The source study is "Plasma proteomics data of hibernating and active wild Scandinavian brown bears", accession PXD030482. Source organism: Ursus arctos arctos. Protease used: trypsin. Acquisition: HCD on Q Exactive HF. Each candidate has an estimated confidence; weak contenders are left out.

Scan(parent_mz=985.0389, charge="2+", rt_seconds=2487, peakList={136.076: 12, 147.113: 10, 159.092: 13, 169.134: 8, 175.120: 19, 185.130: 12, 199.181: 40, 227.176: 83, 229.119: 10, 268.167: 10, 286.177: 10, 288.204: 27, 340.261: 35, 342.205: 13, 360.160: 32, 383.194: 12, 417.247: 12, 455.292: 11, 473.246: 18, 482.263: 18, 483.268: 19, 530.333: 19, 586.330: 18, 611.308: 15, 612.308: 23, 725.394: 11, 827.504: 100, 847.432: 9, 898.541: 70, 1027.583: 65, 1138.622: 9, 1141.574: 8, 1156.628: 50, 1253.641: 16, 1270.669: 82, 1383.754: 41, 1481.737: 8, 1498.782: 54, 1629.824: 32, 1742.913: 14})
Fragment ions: 175.120 [y1 +R], 288.204 [y2 +L], 417.247 [y3 +E], 530.333 [y4 +L], 827.504 [y7 +PTV], 898.541 [y8 +A], 1027.583 [y9 +E], 1156.628 [y10 +E], 1270.669 [y11 +N], 1383.754 [y12 +L], 1498.782 [y13 +D], 1629.824 [y14 +M], 1742.913 [y15 +L], 227.176 [b2 +IL], 340.261 [b3 +L], 586.330 [b5 +MD], 1138.622 [y10-H2O], 1253.641 [y11-NH3], 199.181 [a2], 229.119 [int(DL)], 342.205 [int(VLE)], 360.160 [int(LMD)], 455.292 [int(VLEL)], 473.246 [int(LLMD)]
Possible identities:
1. ILLMDLNEEAPTVLELR, probability 0.99
Modifications: none | Calculated monoisotopic mass: 1968.0602 Da | Error: +1.6 ppm | Cleavages seen: 13 of 16 | Source protein: Paraoxonase (PON1, A0A452QQ23) | Protein positions: 85-101 | Measured neutral mass: 1968.063 Da